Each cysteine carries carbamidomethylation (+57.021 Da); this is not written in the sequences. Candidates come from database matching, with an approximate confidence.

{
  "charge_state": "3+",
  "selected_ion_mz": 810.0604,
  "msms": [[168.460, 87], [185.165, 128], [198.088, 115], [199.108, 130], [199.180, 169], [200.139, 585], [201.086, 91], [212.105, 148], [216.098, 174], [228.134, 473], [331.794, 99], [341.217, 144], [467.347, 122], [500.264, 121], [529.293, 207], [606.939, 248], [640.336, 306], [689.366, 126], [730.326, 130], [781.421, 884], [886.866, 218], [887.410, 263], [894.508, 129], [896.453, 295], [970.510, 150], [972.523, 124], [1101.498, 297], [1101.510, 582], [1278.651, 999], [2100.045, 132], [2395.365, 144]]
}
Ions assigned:
781.421  y_6+
896.453  y_7+ +D
216.098  b_2+ +TN
887.410  b_8+
1101.510  b_10+ +VD
198.088  b_2-H2O+
Likeliest peptide: TNGVKEEEVDVANFDPNYFLK
Confidence: very likely, 90%
Elemental formula: C109H162N26O37
Theoretical neutral mass: 2427.1594 Da
Intensity explained: 30%
Backbone bonds with an ion: 5 of 20
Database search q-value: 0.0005
Precursor neutral mass: 2427.159 Da
Stretches of unproven order: T1-N2, G3-E8, V9-D10, V11-F14, P16-K21

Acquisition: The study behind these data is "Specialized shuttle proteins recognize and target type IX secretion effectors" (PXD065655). The sample derives from Flavobacterium johnsoniae. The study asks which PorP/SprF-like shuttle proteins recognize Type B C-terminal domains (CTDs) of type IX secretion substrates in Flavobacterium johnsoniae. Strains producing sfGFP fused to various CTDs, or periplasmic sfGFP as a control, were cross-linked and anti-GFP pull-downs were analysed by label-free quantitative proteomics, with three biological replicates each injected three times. Recorded for this sample: strain: CJ1827 (streptomycin-resistant derivative of ATCC 17061); material: cell lysate; medium: Casitone Yeast Extract (CYE); extract: anti-GFP co-immunoprecipitation after DSSO cross-linking. Protease: trypsin. Instrument: Q Exactive Plus. Fragments with a clear isotope pattern were recalculated as singly charged ions.